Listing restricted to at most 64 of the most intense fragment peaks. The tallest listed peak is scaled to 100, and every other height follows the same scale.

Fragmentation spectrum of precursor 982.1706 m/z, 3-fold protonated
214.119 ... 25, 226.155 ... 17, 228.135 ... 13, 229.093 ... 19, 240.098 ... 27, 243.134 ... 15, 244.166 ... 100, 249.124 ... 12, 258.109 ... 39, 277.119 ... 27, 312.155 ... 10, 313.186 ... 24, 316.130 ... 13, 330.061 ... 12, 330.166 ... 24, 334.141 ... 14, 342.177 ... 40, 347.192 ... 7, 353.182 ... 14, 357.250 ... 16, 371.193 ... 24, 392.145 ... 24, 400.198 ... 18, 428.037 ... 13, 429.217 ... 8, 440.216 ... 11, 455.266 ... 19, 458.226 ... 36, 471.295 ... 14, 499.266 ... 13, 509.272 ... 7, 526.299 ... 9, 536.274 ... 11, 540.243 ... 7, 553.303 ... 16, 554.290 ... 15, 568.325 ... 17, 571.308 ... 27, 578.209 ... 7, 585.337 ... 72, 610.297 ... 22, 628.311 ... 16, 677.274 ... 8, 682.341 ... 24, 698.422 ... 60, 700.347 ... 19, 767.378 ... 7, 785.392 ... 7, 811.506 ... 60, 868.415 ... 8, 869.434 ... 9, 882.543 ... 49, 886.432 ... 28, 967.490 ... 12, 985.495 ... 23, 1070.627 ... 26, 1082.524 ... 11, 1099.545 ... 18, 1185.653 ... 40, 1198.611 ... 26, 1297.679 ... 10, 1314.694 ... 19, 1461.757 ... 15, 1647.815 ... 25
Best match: SLEQIEWVNVVGEFEDSTALINNLPK (secure, 99%)
Explained intensity: 87%
Bond coverage: 20 of 25
Matched peaks: internal VN = 214.119 | y2-H2O = 226.155 | internal IN = 228.135 | internal NN = 229.093 | internal EQ-H2O = 240.098 | internal LE = 243.134 | y2 = 244.166 | internal EF-CO = 249.124 | internal EQ = 258.109 | internal EF = 277.119 | b3-H2O = 312.155 | internal VNV = 313.186 | internal EW = 316.130 | b3 = 330.166 | internal GEF = 334.141 | internal INN = 342.177 | internal LEQ-H2O = 353.182 | y3 = 357.250 | internal LEQ = 371.193 | internal FED = 392.145 | internal WVN = 400.198 | internal IEW = 429.217 | b4-H2O = 440.216 | b4 = 458.226 | y4 = 471.295 | internal WVNV = 499.266 | b5-H2O = 553.303 | b5-NH3 = 554.290 | b5 = 571.308 | y5 = 585.337 | b6-H2O = 682.341 | y6 = 698.422 | b6 = 700.347 | y7 = 811.506 | b7-H2O = 868.415 | y8 = 882.543 | b7 = 886.432 | b8-H2O = 967.490 | b8 = 985.495 | y10 = 1070.627 | b9-NH3 = 1082.524 | b9 = 1099.545 | y11 = 1185.653 | b10 = 1198.611 | b11 = 1297.679 | y12 = 1314.694 | y13 = 1461.757 | y15 = 1647.815

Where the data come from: Runs appear to be phosphoproteomic analyses (HAMMOC phosphopeptide enrichment) of Klebsiella pneumoniae and a magA-related sample. Proteins were digested with trypsin.